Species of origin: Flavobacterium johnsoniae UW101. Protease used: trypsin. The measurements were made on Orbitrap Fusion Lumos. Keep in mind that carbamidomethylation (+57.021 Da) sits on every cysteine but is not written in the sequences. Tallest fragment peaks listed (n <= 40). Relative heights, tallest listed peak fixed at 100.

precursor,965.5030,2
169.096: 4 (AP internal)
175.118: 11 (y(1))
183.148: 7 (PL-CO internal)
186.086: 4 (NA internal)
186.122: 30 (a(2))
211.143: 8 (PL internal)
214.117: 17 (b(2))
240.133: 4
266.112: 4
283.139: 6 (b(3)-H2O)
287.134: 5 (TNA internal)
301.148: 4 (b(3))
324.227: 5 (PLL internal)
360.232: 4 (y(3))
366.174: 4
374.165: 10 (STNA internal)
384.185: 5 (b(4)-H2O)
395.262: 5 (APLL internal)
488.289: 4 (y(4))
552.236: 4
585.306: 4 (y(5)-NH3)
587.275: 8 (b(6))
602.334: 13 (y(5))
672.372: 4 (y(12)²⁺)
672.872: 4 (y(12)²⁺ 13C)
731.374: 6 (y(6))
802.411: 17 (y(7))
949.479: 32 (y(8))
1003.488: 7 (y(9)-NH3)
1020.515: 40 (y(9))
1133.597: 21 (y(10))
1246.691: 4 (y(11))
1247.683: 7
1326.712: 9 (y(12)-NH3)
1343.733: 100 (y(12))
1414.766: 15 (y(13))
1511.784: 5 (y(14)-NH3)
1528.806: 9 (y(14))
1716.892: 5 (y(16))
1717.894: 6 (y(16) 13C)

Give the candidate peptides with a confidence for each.
- NVSTNAPLLAFAENQGKR (0.99)

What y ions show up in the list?
y1, y3, y4, y5, y6, y7, y8, y9, y10, y11, y12, y13, y14 and y16.

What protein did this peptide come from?
VWA domain-containing protein (Fjoh_2888, A5FFW1), residues 437 to 454.

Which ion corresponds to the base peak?
m/z 1343.733 is labelled y(12), which refers to the last 12 residues (PLLAFAENQGKR), charge 1+.